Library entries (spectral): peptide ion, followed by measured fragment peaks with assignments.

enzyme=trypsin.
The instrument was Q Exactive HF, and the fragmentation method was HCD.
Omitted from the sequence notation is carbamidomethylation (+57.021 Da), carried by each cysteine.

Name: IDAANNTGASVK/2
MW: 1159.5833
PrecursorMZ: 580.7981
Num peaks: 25
115.087 9 int AA-CO
129.102 20 y1-H2O
130.086 13 y1-NH3
143.081 14 int AA
147.113 18 y1
157.320 9
168.207 10
183.112 11
200.102 13
201.124 22 a2
209.030 100
229.094 17 int NN
229.117 90 b2
258.109 11 int DAA
300.154 62 b3
302.099 47
333.211 11 y3
461.265 12 y5
562.315 13 y6
676.363 18 y7
790.404 60 y8
861.434 40 y9
932.472 45 y10
1047.502 52 y11
1081.682 10
Match probability: 99%

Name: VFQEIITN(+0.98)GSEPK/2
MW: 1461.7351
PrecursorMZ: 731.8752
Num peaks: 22
101.071 24 imm Q
120.081 67 imm F
129.102 23 y1-H2O
160.286 10
219.148 53 a2
230.113 13 int QE-CO
244.165 40 y2
247.143 42 b2
258.109 16 int QE
276.134 20 int FQ
302.102 87
361.197 14
371.189 13 int QEI
375.200 44 b3
504.241 37 b4
517.260 45 y5
632.287 18 y6
846.420 100 y8
959.496 67 y9
1088.533 58 y10
1200.581 14
1216.595 15 y11
Match probability: 99%